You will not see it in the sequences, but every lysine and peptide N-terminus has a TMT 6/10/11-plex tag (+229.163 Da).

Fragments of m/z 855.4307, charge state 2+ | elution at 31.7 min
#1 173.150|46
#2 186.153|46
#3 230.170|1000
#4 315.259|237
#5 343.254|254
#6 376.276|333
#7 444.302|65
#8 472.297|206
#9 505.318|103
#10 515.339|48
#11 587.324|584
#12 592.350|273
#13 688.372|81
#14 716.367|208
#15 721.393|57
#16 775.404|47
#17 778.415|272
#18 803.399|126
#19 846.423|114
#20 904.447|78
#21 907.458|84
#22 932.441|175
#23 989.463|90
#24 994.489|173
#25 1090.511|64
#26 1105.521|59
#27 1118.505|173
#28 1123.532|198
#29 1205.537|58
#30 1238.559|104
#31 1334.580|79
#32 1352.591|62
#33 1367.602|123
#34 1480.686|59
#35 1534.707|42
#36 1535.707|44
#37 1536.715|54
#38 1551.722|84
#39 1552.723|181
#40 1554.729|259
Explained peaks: y(1) +K = 376.276, y(2) +E = 505.318, y(3) +S = 592.350, y(4) +E = 721.393, y(5) +G = 778.415, y(6) +E = 907.458, y(7) +S = 994.489, y(8) +E = 1123.532, y(9) +D = 1238.559, y(10) +E = 1367.602, b(1) +I = 343.254, b(2) +E = 472.297, b(3) +D = 587.324, b(4) +E = 716.367, b(5) +S = 803.399, b(6) +E = 932.441, b(7) +G = 989.463, b(8) +E = 1118.505, b(9) +S = 1205.537, b(10) +E = 1334.580, y(8)-18 = 1105.521, a(1) = 315.259, a(2) = 444.302, a(4) = 688.372, a(5) = 775.404, a(6) = 904.447, a(8) = 1090.511, p-18^2 = 846.423, cleaved tag = 230.170
Putative IDs:
* IEDESEGESEK (confidence 99%)
PTMs: only the fixed ones
Calculated monoisotopic mass: 1708.8409 Da
Error: +3.5 ppm
Explained intensity: 85%
Cleavages seen: 10 of 10
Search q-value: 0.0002
Protein: RH40246p (Dmel\CG5612, Q8SXF2)
Organism: Drosophila melanogaster
Order not shown by the fragments: none

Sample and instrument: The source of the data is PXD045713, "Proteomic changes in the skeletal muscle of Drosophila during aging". Sample origin: Drosophila melanogaster. Sample details: run type: fraction series; strain: w1118; material: thorax (skeletal muscle), male; mixed conditions: age 1 week and 8 weeks; fraction: 14. Protease used: trypsin. Which instrument and fragmentation? Orbitrap Fusion and HCD.